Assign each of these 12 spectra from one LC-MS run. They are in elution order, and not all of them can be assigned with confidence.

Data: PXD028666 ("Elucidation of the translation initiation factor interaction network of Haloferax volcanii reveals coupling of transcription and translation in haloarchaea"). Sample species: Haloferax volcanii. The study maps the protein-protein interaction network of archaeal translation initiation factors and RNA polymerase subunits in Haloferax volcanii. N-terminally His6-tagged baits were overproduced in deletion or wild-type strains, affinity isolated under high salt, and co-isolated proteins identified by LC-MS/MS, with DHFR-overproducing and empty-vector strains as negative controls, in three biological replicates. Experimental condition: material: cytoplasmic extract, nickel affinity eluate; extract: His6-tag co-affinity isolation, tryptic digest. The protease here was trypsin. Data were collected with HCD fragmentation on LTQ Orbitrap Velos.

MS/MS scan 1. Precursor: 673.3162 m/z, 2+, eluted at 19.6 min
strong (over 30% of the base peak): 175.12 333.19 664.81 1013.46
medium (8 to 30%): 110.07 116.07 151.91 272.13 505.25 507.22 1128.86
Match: RDLMSTHGDTGR
Confidence in the match: good, 90%
Error: -1.9 ppm | Backbone bonds with an ion: 3 of 11 | Residues whose order the peaks leave open: R1-D2, L3-D9, T10-G11
Labelled peaks:
m/z 175.12: y1
m/z 333.19: y3
m/z 272.13: b2
m/z 664.81: precursor-NH3 2+
m/z 110.07: imm H

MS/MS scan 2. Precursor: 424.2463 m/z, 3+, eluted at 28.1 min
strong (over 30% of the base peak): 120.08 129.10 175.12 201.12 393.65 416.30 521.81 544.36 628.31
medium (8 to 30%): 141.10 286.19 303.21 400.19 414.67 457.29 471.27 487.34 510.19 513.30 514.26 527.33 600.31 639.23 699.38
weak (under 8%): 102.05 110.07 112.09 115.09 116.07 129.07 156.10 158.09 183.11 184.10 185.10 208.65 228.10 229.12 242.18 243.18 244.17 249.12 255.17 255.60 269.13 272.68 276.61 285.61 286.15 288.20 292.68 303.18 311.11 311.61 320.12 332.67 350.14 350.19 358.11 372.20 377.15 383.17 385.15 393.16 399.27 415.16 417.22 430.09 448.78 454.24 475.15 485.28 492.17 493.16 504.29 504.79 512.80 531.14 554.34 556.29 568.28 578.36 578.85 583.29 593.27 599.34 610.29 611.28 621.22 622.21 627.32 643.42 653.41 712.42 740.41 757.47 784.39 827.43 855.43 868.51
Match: DLERNVGALKR
Confidence in the match: firm, 99%
Error: +1.4 ppm | Backbone bonds with an ion: 10 of 10 | Residues whose order the peaks leave open: none
Labelled peaks:
m/z 175.12: y1
m/z 303.21: y2
m/z 416.30: y3
m/z 208.65: y3 2+
m/z 487.34: y4
m/z 244.17: y4 2+
m/z 544.36: y5
m/z 272.68: y5 2+
m/z 643.42: y6
m/z 757.47: y7
m/z 457.29: y8 2+
m/z 521.81: y9 2+
m/z 578.36: y10 2+
m/z 229.12: b2
m/z 514.26: b4
m/z 628.31: b5
m/z 784.39: b7
m/z 855.43: b8
m/z 158.09: y1-NH3
m/z 286.19: y2-NH3
m/z 527.33: y5-NH3
m/z 448.78: y8-NH3 2+
m/z 512.80: y9-H2O 2+
m/z 513.30: y9-NH3 2+
m/z 249.12: b4-NH3 2+
m/z 610.29: b5-H2O
m/z 611.28: b5-NH3
m/z 201.12: a2
m/z 600.31: a5
m/z 827.43: a8
m/z 129.07: internal GA
m/z 242.18: internal LK
m/z 286.15: internal ER
m/z 400.19: internal ERN
m/z 102.05: imm E
m/z 112.09: imm R-NH3

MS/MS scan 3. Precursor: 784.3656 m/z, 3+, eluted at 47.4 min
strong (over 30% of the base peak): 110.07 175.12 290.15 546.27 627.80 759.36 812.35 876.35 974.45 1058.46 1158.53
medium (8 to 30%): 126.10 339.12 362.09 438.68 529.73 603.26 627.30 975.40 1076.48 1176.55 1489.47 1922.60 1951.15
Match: M(ox)ADRGDVDVTVTTGGTGVTPDDR
Confidence in the match: good, 90%
Error: +1.8 ppm | Backbone bonds with an ion: 8 of 22 | Residues whose order the peaks leave open: M1-D8, G14-T16, G17-D21
Labelled peaks:
m/z 175.12: y1
m/z 290.15: y2
m/z 759.36: y7
m/z 974.45: y10
m/z 1176.55: y12
m/z 876.35: b8
m/z 438.68: b8 2+
m/z 975.40: b9
m/z 1076.48: b10
m/z 812.35: b8-CH4SO
m/z 1058.46: b10-H2O
m/z 529.73: b10-H2O 2+
m/z 1158.53: b11-NH3

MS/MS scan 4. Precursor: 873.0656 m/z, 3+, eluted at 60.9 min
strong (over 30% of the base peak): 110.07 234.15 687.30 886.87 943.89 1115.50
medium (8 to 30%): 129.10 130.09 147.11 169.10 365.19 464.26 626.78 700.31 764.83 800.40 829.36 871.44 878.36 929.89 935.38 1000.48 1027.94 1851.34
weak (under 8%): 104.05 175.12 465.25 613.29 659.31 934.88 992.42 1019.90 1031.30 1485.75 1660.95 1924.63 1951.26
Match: ARDSAGEIAEDHFEEDNPAVVMSK
Confidence in the match: firm, 99%
Error: -0.5 ppm | Backbone bonds with an ion: 17 of 23 | Protein's organism: Haloferax volcanii | Residues whose order the peaks leave open: A1-E7
Labelled peaks:
m/z 147.11: y1
m/z 234.15: y2
m/z 365.19: y3
m/z 464.26: y4
m/z 687.30: b7
m/z 800.40: b8
m/z 871.44: b9
m/z 1000.48: b10
m/z 1115.50: b11
m/z 626.78: b12 2+
m/z 700.31: b13 2+
m/z 764.83: b14 2+
m/z 829.36: b15 2+
m/z 886.87: b16 2+
m/z 943.89: b17 2+
m/z 992.42: b18 2+
m/z 1027.94: b19 2+
m/z 129.10: y1-H2O
m/z 130.09: y1-NH3
m/z 878.36: b16-NH3 2+
m/z 934.88: b17-H2O 2+
m/z 935.38: b17-NH3 2+
m/z 659.31: a7
m/z 169.10: internal PA
m/z 104.05: imm M
m/z 110.07: imm H

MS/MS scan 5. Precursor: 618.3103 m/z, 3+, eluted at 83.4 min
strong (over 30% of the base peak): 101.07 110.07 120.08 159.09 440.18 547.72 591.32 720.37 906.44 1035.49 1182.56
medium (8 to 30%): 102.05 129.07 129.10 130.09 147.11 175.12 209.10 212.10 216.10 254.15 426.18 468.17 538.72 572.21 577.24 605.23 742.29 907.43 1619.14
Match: GATGGTLLFEWESGGSKR
Confidence in the match: good, 90%
Error: -1.3 ppm | Backbone bonds with an ion: 7 of 17 | Residues whose order the peaks leave open: G1-A2, T3-L8, S13-K17
Labelled peaks:
m/z 175.12: y1
m/z 591.32: y6
m/z 720.37: y7
m/z 906.44: y8
m/z 1035.49: y9
m/z 1182.56: y10
m/z 129.07: b2
m/z 212.10: b3-H2O
m/z 101.07: a2
m/z 102.05: imm E
m/z 120.08: imm F
m/z 159.09: imm W

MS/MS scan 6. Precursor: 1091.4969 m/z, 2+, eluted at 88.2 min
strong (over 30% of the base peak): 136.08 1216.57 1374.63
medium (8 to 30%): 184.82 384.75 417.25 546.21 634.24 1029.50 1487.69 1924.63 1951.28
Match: EGYVDMISAGNGFATHDIER
Confidence in the match: tentative, 60%
Runners-up: something else (tentative, 40%)
Labelled peaks:
m/z 417.25: y3
m/z 1216.57: y11
m/z 1374.63: y13
m/z 546.21: b5-H2O
m/z 136.08: imm Y

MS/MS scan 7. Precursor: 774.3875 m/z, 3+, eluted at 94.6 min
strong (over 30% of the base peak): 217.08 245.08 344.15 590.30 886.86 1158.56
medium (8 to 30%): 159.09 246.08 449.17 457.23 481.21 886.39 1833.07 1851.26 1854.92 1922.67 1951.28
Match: DEVILIGATNHPDQLDSAAWR
Confidence in the match: good, 90%
Error: -1.8 ppm | Backbone bonds with an ion: 5 of 20 | Residues whose order the peaks leave open: D1-E2, L5-H11, P12-D16, S17-R21
Labelled peaks:
m/z 590.30: y5
m/z 1158.56: y10
m/z 245.08: b2
m/z 344.15: b3
m/z 457.23: b4
m/z 217.08: a2
m/z 159.09: imm W

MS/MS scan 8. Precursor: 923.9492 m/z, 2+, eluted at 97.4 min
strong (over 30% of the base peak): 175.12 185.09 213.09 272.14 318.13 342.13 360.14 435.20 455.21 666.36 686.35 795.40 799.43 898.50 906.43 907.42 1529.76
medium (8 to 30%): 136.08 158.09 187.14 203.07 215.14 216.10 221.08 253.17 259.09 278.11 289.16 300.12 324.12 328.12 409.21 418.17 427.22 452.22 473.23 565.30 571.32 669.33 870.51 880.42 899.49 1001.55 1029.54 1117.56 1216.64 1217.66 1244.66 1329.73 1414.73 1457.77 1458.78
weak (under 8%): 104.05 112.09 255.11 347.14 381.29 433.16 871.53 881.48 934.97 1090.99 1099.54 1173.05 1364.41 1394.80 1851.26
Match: LRTAEDLVMSQLGDPDS
Confidence in the match: firm, 99%
Error: +3.2 ppm | Backbone bonds with an ion: 8 of 16 | Protein's organism: Haloferax volcanii | Residues whose order the peaks leave open: L1-E5, S10-G13, D16-S17
Labelled peaks:
m/z 221.08: y2
m/z 318.13: y3
m/z 433.16: y4
m/z 571.32: b5
m/z 686.35: b6
m/z 799.43: b7
m/z 898.50: b8
m/z 1029.54: b9
m/z 1414.73: b13
m/z 1529.76: b14
m/z 203.07: y2-H2O
m/z 300.12: y3-H2O
m/z 253.17: b2-NH3
m/z 881.48: b8-NH3
m/z 1099.54: b10-NH3
m/z 870.51: a8
m/z 1001.55: a9
m/z 328.12: internal DPD
m/z 347.14: internal MSQ
m/z 104.05: imm M
m/z 112.09: imm R-NH3

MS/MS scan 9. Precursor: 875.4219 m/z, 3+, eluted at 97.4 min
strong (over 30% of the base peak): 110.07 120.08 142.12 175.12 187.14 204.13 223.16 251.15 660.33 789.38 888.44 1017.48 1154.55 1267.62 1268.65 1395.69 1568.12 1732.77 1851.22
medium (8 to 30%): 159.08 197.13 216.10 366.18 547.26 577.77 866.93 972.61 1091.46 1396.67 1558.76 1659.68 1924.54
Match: LTGTGDSFLSSYGAIHEVELGEGER
Confidence in the match: good, 90%
Error: +1.4 ppm | Backbone bonds with an ion: 10 of 24 | Residues whose order the peaks leave open: L1-S11, G13-A14, G21-E24
Labelled peaks:
m/z 175.12: y1
m/z 547.26: y5
m/z 660.33: y6
m/z 789.38: y7
m/z 888.44: y8
m/z 1017.48: y9
m/z 1154.55: y10
m/z 577.77: y10 2+
m/z 1267.62: y11
m/z 1395.69: y13
m/z 1558.76: y14
m/z 197.13: b2-H2O
m/z 187.14: a2
m/z 159.08: internal TG
m/z 216.10: internal GTG
m/z 223.16: internal IH-CO
m/z 251.15: internal IH
m/z 366.18: internal HEV
m/z 110.07: imm H
m/z 120.08: imm F

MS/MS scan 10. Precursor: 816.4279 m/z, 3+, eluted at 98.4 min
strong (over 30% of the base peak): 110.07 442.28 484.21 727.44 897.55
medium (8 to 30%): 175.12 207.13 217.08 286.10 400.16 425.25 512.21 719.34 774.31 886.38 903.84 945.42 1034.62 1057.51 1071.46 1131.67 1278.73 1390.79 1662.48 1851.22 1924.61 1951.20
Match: SESAHFDLGITTGPHGLSVVPGLR
Confidence in the match: good, 90%
Error: +0.6 ppm | Backbone bonds with an ion: 10 of 23 | Protein's organism: Haloferax volcanii | Residues whose order the peaks leave open: S1-E2, S3-H5, F6-D7, L8-I10, T11-G13, G16-L17, S18-V20, P21-L23
Labelled peaks:
m/z 175.12: y1
m/z 442.28: y4
m/z 727.44: y7
m/z 897.55: y9
m/z 1034.62: y10
m/z 1131.67: y11
m/z 1390.79: y14
m/z 217.08: b2
m/z 512.21: b5
m/z 774.31: b7
m/z 1057.51: b10
m/z 425.25: y4-NH3
m/z 286.10: b3-H2O
m/z 484.21: a5
m/z 400.16: internal HFD
m/z 110.07: imm H

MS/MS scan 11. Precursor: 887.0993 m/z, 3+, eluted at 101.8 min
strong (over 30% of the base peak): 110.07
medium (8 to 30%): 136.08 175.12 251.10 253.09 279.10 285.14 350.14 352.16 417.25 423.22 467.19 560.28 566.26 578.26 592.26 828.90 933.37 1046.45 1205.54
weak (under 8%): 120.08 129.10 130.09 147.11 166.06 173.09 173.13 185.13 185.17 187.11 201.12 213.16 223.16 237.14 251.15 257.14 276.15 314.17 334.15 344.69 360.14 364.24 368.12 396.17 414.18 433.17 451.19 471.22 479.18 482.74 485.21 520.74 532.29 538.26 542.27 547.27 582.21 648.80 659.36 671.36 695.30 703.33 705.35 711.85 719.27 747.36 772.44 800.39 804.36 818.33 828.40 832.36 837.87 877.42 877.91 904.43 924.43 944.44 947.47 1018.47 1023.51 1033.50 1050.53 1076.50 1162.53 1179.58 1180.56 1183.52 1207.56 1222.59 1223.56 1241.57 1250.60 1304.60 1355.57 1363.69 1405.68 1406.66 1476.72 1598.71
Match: DVHDVHDDLHLLAEYDIVHFEK
Confidence in the match: firm, 99%
Error: +1.7 ppm | Backbone bonds with an ion: 18 of 21 | Residues whose order the peaks leave open: D1-H3, Y15-D16
Labelled peaks:
m/z 147.11: y1
m/z 276.15: y2
m/z 423.22: y3
m/z 560.28: y4
m/z 659.36: y5
m/z 772.44: y6
m/z 1050.53: y8
m/z 1179.58: y9
m/z 1250.60: y10
m/z 1363.69: y11
m/z 352.16: b3
m/z 467.19: b4
m/z 566.26: b5
m/z 703.33: b6
m/z 818.33: b7
m/z 933.37: b8
m/z 1046.45: b9
m/z 1183.52: b10
m/z 592.26: b10 2+
m/z 648.80: b11 2+
m/z 705.35: b12 2+
m/z 944.44: b16 2+
m/z 129.10: y1-H2O
m/z 130.09: y1-NH3
m/z 542.27: y4-H2O
m/z 1033.50: y8-NH3
m/z 1162.53: y9-NH3
m/z 334.15: b3-H2O
m/z 877.91: b15-H2O 2+
m/z 187.11: a2
m/z 538.26: a5
m/z 1018.47: a9
m/z 185.13: internal LA
m/z 185.17: internal IV-CO
m/z 213.16: internal IV
m/z 223.16: internal LH-CO
m/z 237.14: internal VH
m/z 251.10: internal YD-CO
m/z 251.15: internal LH
m/z 253.09: internal HD
m/z 257.14: internal HF-CO
m/z 279.10: internal YD
m/z 285.14: internal HF
m/z 314.17: internal LAE
m/z 364.24: internal LHL
m/z 368.12: internal HDD
m/z 396.17: internal HFE-H2O
m/z 414.18: internal HFE
m/z 479.18: internal AEYD
m/z 110.07: imm H
m/z 120.08: imm F
m/z 136.08: imm Y

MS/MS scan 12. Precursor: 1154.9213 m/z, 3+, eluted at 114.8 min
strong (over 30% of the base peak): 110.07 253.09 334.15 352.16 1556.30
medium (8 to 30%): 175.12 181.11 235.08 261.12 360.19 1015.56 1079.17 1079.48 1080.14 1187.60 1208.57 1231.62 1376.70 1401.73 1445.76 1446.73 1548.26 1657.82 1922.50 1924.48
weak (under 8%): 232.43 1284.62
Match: HDVPYVLAGSIRDDGPLPDTITDTIEAQNAIR
Confidence in the match: good, 90%
Error: -0.2 ppm | Backbone bonds with an ion: 8 of 31 | Residues whose order the peaks leave open: H1-D2, P4-V6, L7-L17, P18-D19, T20-I21, T22-D23, T24-I31
Labelled peaks:
m/z 175.12: y1
m/z 1015.56: y9
m/z 1231.62: y11
m/z 1445.76: y13
m/z 1657.82: y15
m/z 1376.70: y26 2+
m/z 1556.30: y29 2+
m/z 253.09: b2
m/z 352.16: b3
m/z 235.08: b2-H2O
m/z 334.15: b3-H2O
m/z 261.12: internal PY
m/z 360.19: internal VPY
m/z 110.07: imm H